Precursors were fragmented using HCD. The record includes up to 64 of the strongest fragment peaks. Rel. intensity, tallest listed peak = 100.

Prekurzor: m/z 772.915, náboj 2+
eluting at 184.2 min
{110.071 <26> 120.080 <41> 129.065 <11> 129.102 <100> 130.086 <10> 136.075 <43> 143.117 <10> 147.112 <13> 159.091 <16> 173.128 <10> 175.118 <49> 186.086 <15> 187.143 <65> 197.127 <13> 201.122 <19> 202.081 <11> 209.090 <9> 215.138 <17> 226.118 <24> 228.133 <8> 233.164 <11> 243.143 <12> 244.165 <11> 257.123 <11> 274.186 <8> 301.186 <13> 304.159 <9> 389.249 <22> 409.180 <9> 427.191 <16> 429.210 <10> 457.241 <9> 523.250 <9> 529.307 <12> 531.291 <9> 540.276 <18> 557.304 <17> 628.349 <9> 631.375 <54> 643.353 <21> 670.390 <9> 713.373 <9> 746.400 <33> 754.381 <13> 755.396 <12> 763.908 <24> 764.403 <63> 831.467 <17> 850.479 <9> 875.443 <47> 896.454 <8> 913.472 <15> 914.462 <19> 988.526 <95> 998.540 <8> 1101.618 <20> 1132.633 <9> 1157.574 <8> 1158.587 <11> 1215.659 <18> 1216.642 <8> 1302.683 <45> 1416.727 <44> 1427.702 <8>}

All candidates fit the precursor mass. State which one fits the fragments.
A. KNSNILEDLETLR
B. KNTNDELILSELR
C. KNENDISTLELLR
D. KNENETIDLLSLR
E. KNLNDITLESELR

A fits best.

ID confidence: 99%
Fragment ions: y1 175.118, y3 389.249, y5 631.375, y6 746.400, y7 875.443, y8 988.526, y9 1101.618, y10 1215.659, y11 1302.683, y12 1416.727, b2 243.143, b5 557.304, b6 670.390, b8 914.462, b2-NH3 226.118, b4-NH3 427.191, b5-NH3 540.276, a5 529.307, prec-H2O^2 763.908, prec-NH3^2 764.403, int. TL-CO 187.143, int. TL-H2O 197.127, int. NS 202.081, int. TL 215.138, int. NI 228.133, int. NSNI 429.210